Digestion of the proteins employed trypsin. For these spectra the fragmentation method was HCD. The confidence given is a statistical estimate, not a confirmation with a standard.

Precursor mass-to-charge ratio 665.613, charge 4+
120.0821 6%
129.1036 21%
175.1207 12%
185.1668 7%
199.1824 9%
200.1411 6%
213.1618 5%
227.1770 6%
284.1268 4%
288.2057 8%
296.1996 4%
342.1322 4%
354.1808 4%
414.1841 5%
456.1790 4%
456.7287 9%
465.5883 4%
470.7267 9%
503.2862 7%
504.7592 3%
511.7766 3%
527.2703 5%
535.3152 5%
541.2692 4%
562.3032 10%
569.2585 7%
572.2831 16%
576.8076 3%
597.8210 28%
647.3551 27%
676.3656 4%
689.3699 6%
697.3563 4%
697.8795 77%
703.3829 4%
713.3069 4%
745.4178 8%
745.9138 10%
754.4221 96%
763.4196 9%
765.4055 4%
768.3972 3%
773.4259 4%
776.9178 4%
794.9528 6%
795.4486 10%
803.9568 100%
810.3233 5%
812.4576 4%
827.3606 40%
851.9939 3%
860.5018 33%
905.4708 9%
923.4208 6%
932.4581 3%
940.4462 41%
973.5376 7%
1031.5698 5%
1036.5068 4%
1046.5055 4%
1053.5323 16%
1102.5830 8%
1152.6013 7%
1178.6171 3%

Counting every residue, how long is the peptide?
The peptide has 24 residues.

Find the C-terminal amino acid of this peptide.
R, arginine.

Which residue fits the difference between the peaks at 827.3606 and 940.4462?
The spacing of 113.0856 matches leucine or isoleucine (L/I), whose residue mass is 113.0841.

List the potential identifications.
1. GDAKPEDNLLVLTVATKETEGFRR (high)

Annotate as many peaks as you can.
m/z 120.0821: immonium F
m/z 175.1207: y1+
m/z 185.1668: internal LV-CO
m/z 199.1824: internal LL-CO
m/z 200.1411: internal AK
m/z 213.1618: internal LV
m/z 227.1770: internal LL
m/z 342.1322: internal PED
m/z 354.1808: b4-H2O+
m/z 414.1841: b8++
m/z 456.1790: internal PEDN
m/z 465.5883: y12+++
m/z 470.7267: b9++
m/z 503.2862: y13+++
m/z 511.7766: y8++
m/z 527.2703: b10++
m/z 535.3152: y4+
m/z 562.3032: y9++
m/z 569.2585: internal PEDNL
m/z 576.8076: b11++
m/z 597.8210: y10++
m/z 647.3551: y11++
m/z 689.3699: y12-NH3++
m/z 697.8795: y12++
m/z 745.4178: y13-H2O++
m/z 745.9138: y13-NH3++
m/z 754.4221: y13++
m/z 763.4196: y20+++
m/z 765.4055: y6+
m/z 794.9528: y14-H2O++
m/z 795.4486: y14-NH3++
m/z 803.9568: y14++
m/z 827.3606: b8+
m/z 851.9939: y15-NH3++
m/z 860.5018: y15++
m/z 923.4208: b9-NH3+
m/z 940.4462: b9+
m/z 1031.5698: y18++
m/z 1036.5068: b10-NH3+
m/z 1053.5323: b10+
m/z 1152.6013: b11+

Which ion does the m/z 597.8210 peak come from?
m/z 597.8210 is labelled y10++, which refers to the last 10 residues (ATKETEGFRR), charge 2+.

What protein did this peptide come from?
Procollagen-lysine,2-oxoglutarate 5-dioxygenase 1 (PLOD1, Q02809), residues 20 to 43.